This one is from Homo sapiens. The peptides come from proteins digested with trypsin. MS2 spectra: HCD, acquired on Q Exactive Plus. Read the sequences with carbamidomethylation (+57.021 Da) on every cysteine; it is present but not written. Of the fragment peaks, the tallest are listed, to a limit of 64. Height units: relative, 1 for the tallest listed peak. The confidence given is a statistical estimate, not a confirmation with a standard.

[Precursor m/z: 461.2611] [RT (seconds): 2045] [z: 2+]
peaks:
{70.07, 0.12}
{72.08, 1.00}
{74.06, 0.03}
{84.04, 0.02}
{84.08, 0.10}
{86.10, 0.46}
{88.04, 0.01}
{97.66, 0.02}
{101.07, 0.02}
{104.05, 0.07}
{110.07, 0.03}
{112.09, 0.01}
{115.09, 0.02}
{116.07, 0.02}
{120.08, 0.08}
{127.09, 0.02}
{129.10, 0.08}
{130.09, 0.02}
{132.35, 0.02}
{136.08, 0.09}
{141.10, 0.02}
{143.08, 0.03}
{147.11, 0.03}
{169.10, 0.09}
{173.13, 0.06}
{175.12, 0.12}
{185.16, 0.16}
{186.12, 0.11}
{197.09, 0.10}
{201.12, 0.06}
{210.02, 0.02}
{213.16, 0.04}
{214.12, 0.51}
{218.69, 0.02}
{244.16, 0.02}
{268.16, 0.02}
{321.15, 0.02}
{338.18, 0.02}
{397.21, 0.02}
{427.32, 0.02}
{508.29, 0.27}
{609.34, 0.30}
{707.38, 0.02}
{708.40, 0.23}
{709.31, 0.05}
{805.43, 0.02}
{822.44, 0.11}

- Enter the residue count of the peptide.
  8 residues.

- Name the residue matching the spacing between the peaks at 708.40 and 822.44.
  The spacing comes out at 114.04. That corresponds to asparagine (N), residue mass 114.04.

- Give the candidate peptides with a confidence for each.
  VNVTGIYR
Certainty: secure

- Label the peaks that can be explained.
  m/z 175.12: y(1)
m/z 338.18: y(2)
m/z 508.29: y(4)
m/z 609.34: y(5)
m/z 708.40: y(6)
m/z 822.44: y(7)
m/z 214.12: b(2)
m/z 321.15: y(2)-17
m/z 197.09: b(2)-17
m/z 397.21: b(4)-17
m/z 186.12: a(2)
m/z 173.13: int. VT-28
m/z 201.12: int. VT
m/z 72.08: immonium V
m/z 74.06: immonium T
m/z 86.10: immonium L/I
m/z 112.09: immonium R-17
m/z 136.08: immonium Y

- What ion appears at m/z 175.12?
  m/z 175.12: y(1), the last residue (R), charge 1+.

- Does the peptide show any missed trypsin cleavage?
  None.

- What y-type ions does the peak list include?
  y1, y2, y4, y5, y6 and y7.

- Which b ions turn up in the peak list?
  b2.